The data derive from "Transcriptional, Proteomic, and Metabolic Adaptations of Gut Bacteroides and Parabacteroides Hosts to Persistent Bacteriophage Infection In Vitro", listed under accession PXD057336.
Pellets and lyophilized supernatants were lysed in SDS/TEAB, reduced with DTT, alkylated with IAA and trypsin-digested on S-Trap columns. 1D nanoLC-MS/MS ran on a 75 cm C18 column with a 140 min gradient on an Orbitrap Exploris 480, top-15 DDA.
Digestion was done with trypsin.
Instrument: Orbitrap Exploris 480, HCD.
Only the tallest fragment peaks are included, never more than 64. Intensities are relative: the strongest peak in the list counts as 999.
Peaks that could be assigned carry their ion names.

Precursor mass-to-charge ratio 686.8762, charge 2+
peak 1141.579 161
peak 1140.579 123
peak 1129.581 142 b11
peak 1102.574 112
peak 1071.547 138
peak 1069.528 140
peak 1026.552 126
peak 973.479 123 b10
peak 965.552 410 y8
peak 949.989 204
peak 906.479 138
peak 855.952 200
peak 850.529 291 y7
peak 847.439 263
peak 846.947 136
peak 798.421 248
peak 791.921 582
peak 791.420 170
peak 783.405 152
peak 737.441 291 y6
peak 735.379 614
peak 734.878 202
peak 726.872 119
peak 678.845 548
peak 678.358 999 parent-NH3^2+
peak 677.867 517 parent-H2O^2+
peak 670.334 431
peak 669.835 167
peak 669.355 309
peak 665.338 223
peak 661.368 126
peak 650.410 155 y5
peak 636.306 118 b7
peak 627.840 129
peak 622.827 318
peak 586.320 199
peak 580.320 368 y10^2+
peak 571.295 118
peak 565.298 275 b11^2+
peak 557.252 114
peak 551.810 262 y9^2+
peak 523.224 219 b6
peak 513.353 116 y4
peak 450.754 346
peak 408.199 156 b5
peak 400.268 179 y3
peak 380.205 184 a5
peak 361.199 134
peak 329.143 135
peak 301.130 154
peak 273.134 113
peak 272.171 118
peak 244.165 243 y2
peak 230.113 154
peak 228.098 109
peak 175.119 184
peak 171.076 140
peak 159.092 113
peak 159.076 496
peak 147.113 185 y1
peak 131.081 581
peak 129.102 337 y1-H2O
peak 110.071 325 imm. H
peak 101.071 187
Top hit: GGVGHDLSHIRPK (confidence 0.99)
Elemental formula: C59H97N21O17
Theoretical neutral mass: 1371.7371 Da
Mass error: +0.5 ppm
Cleavages seen: 10 of 12
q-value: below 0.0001
Precursor neutral mass: 1371.738 Da
Order not shown by the fragments: G1-V3